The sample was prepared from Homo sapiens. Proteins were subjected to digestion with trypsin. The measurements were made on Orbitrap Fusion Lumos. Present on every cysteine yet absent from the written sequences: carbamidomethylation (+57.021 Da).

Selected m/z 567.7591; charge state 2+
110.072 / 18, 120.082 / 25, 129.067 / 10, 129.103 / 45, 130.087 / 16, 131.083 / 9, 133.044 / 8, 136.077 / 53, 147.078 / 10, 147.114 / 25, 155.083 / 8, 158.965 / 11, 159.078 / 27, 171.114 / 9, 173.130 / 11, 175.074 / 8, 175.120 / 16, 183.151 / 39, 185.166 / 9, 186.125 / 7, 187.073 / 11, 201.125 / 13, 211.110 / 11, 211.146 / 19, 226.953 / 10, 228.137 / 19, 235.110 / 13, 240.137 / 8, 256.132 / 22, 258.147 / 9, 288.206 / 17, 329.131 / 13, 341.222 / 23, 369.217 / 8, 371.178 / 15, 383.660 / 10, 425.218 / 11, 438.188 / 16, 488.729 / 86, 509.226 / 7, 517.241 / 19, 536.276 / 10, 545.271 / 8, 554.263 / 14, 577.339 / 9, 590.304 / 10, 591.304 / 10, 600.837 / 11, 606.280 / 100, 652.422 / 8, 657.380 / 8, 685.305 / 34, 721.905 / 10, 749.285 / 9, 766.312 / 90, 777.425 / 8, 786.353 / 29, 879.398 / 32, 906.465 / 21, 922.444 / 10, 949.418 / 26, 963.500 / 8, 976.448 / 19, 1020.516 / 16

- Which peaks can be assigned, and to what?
  y1 = 147.114, y3 = 438.188, y4 = 509.226, y5 = 606.280, y6 = 766.312, y6++ = 383.660, y7 = 879.398, y8 = 976.448, y8++ = 488.729, y9++ = 517.241, b2 = 159.078, b3 = 256.132, b4 = 369.217, y1-H2O = 129.103, y1-NH3 = 130.087, y6-NH3 = 749.285, a2 = 131.083, a3 = 228.137, a4 = 341.222, int(GP) = 155.083, int(PL-CO) = 183.151, int(PL) = 211.146, int(CPA) = 329.131, int(PLC) = 371.178, imm. C(cam) = 133.044

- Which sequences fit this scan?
  TGPLCPACMK
Confidence: 99%

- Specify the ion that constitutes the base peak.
  The m/z 606.280 peak is y5, meaning the last 5 residues (PACMK), charge 1+.

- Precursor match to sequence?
  m/z (calc) = 567.7589; error = +0.4 ppm.

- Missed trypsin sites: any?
  No.